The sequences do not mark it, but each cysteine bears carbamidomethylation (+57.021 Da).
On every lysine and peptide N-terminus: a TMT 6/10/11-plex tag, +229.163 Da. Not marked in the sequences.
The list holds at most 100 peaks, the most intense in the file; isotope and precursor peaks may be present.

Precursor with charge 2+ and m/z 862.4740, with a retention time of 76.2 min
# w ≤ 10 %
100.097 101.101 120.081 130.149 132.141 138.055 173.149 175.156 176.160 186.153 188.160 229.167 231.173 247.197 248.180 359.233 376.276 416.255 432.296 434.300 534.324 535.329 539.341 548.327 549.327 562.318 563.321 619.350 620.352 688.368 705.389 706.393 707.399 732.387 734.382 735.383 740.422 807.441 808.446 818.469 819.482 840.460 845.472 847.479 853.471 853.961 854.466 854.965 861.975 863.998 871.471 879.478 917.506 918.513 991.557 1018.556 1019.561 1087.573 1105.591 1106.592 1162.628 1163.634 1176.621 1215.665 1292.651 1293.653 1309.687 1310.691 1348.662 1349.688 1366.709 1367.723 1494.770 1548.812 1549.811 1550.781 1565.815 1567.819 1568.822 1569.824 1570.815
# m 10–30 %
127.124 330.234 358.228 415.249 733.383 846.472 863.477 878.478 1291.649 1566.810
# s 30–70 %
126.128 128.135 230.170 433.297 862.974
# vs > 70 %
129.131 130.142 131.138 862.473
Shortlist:
1) QGFGNIATSADGK: high, 99%
Modified residues: only the fixed ones | Matched intensity: 89% | Bond coverage: 11 of 12 | Observed mass: 1722.933 Da | Order not fixed by the main ion series: G4-N5
Fragment annotation: 376.276 -> y(1); 433.297 -> y(2); 548.327 -> y(3); 706.393 -> y(5); 807.441 -> y(6); 878.478 -> y(7); 991.557 -> y(8); 1162.628 -> y(10); 1309.687 -> y(11); 1366.709 -> y(12); 358.228 -> b(1); 415.249 -> b(2); 562.318 -> b(3); 733.383 -> b(5); 846.472 -> b(6); 917.506 -> b(7); 1018.556 -> b(8); 1105.591 -> b(9); 1176.621 -> b(10); 1291.649 -> b(11); 1348.662 -> b(12); 1349.688 -> y(12)-NH3; 1087.573 -> b(9)-H2O; 330.234 -> a(1); 534.324 -> a(3); 705.389 -> a(5); 818.469 -> a(6); 853.471 -> parent-H2O 2+; 853.961 -> parent-NH3 2+; 862.473 -> parent 2+; 120.081 -> imm. F; 230.170 -> intact tag; 126.128 -> tag reporter; 127.124 -> tag reporter; 128.135 -> tag reporter; 129.131 -> tag reporter; 130.142 -> tag reporter; 130.149 -> tag reporter; 131.138 -> tag reporter; 132.141 -> tag reporter iso1; 231.173 -> intact tag iso1; 359.233 -> b(1) iso1; 416.255 -> b(2) iso1; 434.300 -> y(2) iso1; 535.329 -> a(3) iso1; 549.327 -> y(3) iso1; 563.321 -> b(3) iso1; 707.399 -> y(5) iso1; 734.382 -> b(5) iso1; 735.383 -> b(5) iso2; 808.446 -> y(6) iso1; 847.479 -> b(6) iso1; 854.466 -> parent-NH3 2+ iso1; 854.965 -> parent-NH3 2+ iso2; 862.974 -> parent 2+ iso1; 863.477 -> parent 2+ iso2; 879.478 -> y(7) iso1; 918.513 -> b(7) iso1; 1019.561 -> b(8) iso1; 1106.592 -> b(9) iso1; 1163.634 -> y(10) iso1; 1292.651 -> b(11) iso1; 1293.653 -> b(11) iso2; 1310.691 -> y(11) iso1; 1367.723 -> y(12) iso1

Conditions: The sample material stems from Canis lupus familiaris. Plasma proteome profiles of dogs with pyometra, a uterine inflammatory disease from secondary bacterial infection, were compared with clinically healthy dogs. Six healthy and six affected bitches were analysed with TMT sixplex labelling, with a pooled internal standard in each set. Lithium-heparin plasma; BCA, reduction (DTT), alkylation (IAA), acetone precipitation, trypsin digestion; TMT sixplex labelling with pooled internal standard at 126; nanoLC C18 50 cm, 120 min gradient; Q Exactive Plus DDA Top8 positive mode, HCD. The sample: material: blood plasma. Proteins were subjected to digestion with trypsin. The instrument in this experiment was Q Exactive Plus.